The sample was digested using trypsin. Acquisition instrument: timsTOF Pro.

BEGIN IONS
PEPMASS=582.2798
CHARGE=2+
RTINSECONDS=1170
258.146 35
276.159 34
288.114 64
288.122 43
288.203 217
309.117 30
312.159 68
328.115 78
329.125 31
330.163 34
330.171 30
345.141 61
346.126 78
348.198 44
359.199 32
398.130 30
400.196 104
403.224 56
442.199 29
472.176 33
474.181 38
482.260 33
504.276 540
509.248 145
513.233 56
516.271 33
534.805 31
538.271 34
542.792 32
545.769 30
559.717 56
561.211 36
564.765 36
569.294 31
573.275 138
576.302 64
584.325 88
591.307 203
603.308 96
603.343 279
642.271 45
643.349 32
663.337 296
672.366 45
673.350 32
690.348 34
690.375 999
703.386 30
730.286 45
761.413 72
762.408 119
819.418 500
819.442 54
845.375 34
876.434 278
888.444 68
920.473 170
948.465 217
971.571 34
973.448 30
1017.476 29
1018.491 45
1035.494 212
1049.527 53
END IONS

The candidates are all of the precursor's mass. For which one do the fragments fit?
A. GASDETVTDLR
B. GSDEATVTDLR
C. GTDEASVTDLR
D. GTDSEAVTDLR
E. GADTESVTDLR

E; GADTESVTDLR.

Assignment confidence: 0.99
Fragment ions:
y(2)	288.203
internal-DTE-H2O	328.115
internal-TDL	330.163
b(4)	345.141
internal-DTE	346.126
y(3)	403.224
b(5)	474.181
y(4)	504.276
y(9)-H2O 2+	509.248
b(6)	561.211
prec-H2O 2+	573.275
y(5)	603.343
b(7)-H2O	642.271
y(6)-H2O	672.366
y(6)-NH3	673.350
y(6)	690.375
y(7)	819.418
y(8)	920.473
y(9)-H2O	1017.476
y(9)	1035.494